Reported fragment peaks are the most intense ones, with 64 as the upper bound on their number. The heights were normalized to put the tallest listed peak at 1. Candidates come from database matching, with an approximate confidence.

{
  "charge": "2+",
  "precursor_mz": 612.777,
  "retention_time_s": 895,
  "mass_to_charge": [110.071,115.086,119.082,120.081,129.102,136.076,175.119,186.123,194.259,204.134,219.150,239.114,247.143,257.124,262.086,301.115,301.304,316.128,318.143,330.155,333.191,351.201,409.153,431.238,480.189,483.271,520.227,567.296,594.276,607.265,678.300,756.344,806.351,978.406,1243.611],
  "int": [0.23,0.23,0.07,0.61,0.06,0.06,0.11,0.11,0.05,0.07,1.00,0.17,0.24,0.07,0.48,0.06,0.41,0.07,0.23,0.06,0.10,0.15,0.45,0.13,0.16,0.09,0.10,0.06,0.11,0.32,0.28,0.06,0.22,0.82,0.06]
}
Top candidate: FVGDQASGC(cam)QR (0.99)
Modified residues: carbamidomethylation on C9
Share of listed intensity explained: 50%
Backbone bonds with an ion: 6 of 10
Protein match: Cartilage oligomeric matrix protein (COMP, P49747)
Position in protein: 213-223
Species: Homo sapiens
Peak assignments:
- 175.119: y1
- 520.227: y4
- 607.265: y5
- 678.300: y6
- 806.351: y7
- 978.406: y9
- 247.143: b2
- 219.150: a2
- 301.115: int GDQ
- 120.081: imm. F

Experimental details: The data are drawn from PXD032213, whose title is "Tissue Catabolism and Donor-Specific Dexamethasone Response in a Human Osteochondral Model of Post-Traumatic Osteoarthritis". The sample comes from Homo sapiens. The sample: material: articular cartilage; clinical group: normal (Collins grade 0-1); treatment: no treatment; time: 21 days culture; medium: low-glucose phenol red-free DMEM. Proteins were cut into peptides with trypsin. The fragmentation method was HCD, and the measurements were made on Q Exactive HF-X.